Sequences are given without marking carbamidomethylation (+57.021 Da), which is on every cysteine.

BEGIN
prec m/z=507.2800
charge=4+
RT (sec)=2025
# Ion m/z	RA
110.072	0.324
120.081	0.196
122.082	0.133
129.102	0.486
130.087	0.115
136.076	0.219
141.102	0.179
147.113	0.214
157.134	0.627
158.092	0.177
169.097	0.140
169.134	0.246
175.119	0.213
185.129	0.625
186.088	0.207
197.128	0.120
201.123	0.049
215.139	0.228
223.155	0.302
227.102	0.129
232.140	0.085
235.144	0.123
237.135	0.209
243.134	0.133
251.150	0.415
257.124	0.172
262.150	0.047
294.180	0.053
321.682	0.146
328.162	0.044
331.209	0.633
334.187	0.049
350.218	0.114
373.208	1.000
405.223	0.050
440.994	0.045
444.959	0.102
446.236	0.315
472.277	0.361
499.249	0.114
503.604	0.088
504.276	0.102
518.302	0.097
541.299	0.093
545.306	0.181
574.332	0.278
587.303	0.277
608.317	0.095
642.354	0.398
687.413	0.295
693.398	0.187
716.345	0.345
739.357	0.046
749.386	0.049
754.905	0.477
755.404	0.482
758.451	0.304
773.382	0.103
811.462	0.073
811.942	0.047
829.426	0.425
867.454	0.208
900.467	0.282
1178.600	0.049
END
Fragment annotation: 175.12 is y1+ +R, 232.14 is y2+ +G, 331.21 is y3+ +V, 446.24 is y4+ +D, 545.31 is y5+ +V, 642.35 is y6+ +P, 321.68 is y6++, 754.91 is y13++, 503.60 is y13+++, 541.30 is y14+++ +L, 169.10 is b2+ +AP, 405.22 is b4+ +VH, 518.30 is b5+ +L, 158.09 is y1-NH3+, 141.10 is a2+, 334.19 is internal PVH, 350.22 is internal VHL, 608.32 is internal PQRPE, 739.36 is internal PQRPEM, 110.07 is immonium H, 755.40 is y13++ M+1
Ranked matches:
  APVHLPQRPEMKPVDVGR, 99%
Chemical formula: C89H148N28O24S
Theoretical neutral mass: 2025.0942 Da
Error: -1.6 ppm
Matched intensity: 31%
Backbone bonds with an ion: 9 of 17
Protein: Bromodomain-containing protein 4 (BRD4, O60885)
Location: 1142-1159
Organism: Homo sapiens
Stretches of unproven order: A1-P2, V3-H4, P6-K12

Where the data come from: Sampled organism(s): Homo sapiens. Enzyme: trypsin. Dissociation method: HCD.